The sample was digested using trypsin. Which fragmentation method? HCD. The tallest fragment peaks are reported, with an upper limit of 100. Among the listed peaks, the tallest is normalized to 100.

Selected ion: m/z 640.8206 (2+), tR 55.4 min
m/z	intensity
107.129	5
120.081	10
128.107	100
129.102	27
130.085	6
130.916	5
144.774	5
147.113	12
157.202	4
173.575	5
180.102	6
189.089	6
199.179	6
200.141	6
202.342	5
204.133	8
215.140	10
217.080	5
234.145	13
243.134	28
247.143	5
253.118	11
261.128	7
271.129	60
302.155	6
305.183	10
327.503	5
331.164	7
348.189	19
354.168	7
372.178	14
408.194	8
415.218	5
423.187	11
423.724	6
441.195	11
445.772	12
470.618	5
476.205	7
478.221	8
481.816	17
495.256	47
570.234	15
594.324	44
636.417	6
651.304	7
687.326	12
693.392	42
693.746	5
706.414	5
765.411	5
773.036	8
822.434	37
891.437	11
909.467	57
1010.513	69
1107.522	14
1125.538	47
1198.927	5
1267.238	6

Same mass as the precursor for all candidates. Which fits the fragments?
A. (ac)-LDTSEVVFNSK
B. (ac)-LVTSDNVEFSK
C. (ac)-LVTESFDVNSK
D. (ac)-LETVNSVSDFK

Option A. How many b and y ions does each candidate match? 13 for A, 3 for B, 4 for C and 2 for D.

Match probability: 99%
What each peak is: 120.08 imm(F); 128.11 a1; 129.10 y1-H2O; 130.09 y1-NH3; 147.11 y1; 189.09 int. TS; 217.08 int. DT; 234.15 y2; 243.13 a2; 247.14 int. VF; 253.12 b2-H2O; 271.13 b2; 331.16 y3-NH3; 348.19 y3; 354.17 b3-H2O; 372.18 b3; 415.22 int. SEVV; 441.20 b4-H2O; 495.26 y4; 570.23 b5-H2O; 594.32 y5; 687.33 b6; 693.39 y6; 822.43 y7; 909.47 y8; 1010.51 y9; 1107.52 y10-H2O; 1125.54 y10